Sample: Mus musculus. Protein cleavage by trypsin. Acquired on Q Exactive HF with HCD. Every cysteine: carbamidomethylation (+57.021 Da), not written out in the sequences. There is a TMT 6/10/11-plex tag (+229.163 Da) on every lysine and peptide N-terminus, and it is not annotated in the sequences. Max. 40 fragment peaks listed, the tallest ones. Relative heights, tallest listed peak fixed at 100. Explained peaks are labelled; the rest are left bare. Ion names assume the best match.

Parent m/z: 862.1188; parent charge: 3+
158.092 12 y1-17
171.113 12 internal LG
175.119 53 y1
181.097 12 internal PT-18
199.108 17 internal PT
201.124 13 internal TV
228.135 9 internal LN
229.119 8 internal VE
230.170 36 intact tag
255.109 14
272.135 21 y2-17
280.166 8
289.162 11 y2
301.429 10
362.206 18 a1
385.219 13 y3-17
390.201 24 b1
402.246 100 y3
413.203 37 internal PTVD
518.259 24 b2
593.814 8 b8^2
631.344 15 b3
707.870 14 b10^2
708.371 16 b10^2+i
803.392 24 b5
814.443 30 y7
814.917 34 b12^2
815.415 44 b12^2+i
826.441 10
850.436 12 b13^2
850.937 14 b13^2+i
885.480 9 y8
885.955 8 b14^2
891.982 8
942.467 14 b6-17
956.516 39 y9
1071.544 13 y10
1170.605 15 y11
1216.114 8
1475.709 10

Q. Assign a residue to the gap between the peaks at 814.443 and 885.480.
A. It works out to 71.037, which fits alanine (A) (residue mass 71.037).

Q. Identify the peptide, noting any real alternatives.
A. CQLGDRLNVEVDAAPTVDLNR
Assignment confidence: very high, 99%

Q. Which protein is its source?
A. Keratin, type I cuticular Ha1 (Krt31, Q61765), residues 203 to 223 (shared; other genes: 3).

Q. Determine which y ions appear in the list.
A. y1, y2, y3, y7, y8, y9, y10 and y11.

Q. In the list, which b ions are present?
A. b1, b2, b3, b5, b8, b10, b12, b13 and b14.

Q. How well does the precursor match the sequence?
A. The theoretical value, m/z 862.1165, yields a relative error of +2.6 ppm.